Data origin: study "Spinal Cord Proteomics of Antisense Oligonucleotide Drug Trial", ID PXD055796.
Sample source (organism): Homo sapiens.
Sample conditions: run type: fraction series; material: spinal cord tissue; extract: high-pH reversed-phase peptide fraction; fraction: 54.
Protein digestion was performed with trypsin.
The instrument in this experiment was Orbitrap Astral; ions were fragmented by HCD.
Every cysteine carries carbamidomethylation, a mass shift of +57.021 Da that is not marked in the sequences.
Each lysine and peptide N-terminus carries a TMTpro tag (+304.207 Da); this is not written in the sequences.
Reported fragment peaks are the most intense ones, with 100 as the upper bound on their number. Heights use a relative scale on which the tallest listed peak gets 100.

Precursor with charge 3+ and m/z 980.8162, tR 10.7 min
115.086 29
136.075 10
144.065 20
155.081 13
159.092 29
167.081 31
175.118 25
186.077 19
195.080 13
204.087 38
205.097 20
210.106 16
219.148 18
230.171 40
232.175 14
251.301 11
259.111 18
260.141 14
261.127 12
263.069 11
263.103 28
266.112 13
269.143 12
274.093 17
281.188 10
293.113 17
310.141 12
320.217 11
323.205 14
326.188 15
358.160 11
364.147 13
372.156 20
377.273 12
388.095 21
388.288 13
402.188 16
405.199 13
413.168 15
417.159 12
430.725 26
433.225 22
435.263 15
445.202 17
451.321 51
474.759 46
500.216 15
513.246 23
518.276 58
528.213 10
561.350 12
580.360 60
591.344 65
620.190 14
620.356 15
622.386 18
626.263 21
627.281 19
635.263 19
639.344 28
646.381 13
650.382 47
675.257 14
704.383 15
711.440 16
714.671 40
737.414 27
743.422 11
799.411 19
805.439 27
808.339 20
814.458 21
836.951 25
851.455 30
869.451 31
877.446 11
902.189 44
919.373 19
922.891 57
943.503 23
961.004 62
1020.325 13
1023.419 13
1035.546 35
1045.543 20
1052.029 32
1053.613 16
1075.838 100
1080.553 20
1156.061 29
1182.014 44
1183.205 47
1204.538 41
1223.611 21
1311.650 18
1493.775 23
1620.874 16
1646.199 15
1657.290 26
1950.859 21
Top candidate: MTLSNPSELDELM[Oxidation]SEEAYEK
Match probability: 90%
PTMs: oxidation on M13 | Matched intensity: 14% | Cleavages seen: 9 of 19 | Protein match: Glycine cleavage system H protein, mitochondrial (GCSH, P23434) | Species: Homo sapiens
Ions assigned: 136.075 = immonium Y | 451.321 = y1 | 580.360 = y2 | 622.386 = a3 | 650.382 = b3 | 737.414 = b4 | 743.422 = y3 | 814.458 = y4 | 851.455 = b5 | 943.503 = y5 | 1035.546 = b7